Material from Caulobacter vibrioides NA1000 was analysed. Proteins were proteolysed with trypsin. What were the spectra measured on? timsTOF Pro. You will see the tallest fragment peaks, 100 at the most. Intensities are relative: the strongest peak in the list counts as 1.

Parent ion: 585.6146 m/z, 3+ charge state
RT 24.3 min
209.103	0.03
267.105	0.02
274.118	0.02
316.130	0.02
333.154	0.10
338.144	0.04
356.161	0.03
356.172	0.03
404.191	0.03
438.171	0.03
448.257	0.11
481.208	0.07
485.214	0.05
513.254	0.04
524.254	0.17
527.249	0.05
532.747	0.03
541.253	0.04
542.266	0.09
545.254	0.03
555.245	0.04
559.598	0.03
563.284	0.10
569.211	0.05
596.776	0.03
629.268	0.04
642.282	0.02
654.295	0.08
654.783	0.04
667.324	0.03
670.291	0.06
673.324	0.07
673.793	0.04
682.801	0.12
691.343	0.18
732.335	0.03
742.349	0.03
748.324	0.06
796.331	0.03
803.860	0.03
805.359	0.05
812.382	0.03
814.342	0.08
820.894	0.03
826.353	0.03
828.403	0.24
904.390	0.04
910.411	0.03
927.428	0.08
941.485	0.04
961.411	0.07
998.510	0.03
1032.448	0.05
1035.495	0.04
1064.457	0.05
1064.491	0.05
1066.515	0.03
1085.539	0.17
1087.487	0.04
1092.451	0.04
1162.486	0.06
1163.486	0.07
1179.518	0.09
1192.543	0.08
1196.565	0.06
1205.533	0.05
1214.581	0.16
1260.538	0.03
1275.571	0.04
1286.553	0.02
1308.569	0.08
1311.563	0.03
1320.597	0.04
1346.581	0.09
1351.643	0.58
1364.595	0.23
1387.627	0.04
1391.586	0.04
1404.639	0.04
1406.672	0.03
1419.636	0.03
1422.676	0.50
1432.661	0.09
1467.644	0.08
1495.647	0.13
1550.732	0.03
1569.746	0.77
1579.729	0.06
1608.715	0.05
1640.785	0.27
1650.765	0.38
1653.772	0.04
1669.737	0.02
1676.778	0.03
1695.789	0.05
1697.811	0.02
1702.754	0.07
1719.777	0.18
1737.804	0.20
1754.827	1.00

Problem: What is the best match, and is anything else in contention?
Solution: NAFAHESGIHQDGMLK [0.99]

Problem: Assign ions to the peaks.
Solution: 448.26 y4; 563.28 y5; 691.34 y6; 828.40 y7; 941.49 y8; 998.51 y9; 1085.54 y10; 1214.58 y11; 1351.64 y12; 1422.68 y13; 1569.75 y14; 1640.79 y15; 820.89 y15++; 333.15 b3; 404.19 b4; 541.25 b5; 670.29 b6; 814.34 b8; 927.43 b9; 1064.49 b10; 532.75 b10++; 1192.54 b11; 596.78 b11++; 654.30 b12++; 1364.60 b13; 682.80 b13++; 1495.65 b14; 748.32 b14++; 1608.72 b15; 673.32 y6-H2O; 1196.57 y11-H2O; 667.32 y12-H2O++; 812.38 y15-NH3++; 316.13 b3-NH3; 796.33 b8-H2O; 910.41 b9-NH3; 1346.58 b13-H2O; 673.79 b13-H2O++; 513.25 a5; 1467.64 a14; 1754.83 parent; 209.10 AH internal; 338.14 AHE internal; 356.17 FAH internal; 438.17 HQDG internal; 485.21 FAHE internal

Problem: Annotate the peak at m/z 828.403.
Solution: The ion y7 accounts for m/z 828.403: the last 7 residues (HQDGMLK), charge 1+.

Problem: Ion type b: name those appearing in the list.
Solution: b3, b4, b5, b6, b8, b9, b10, b11, b12, b13, b14 and b15.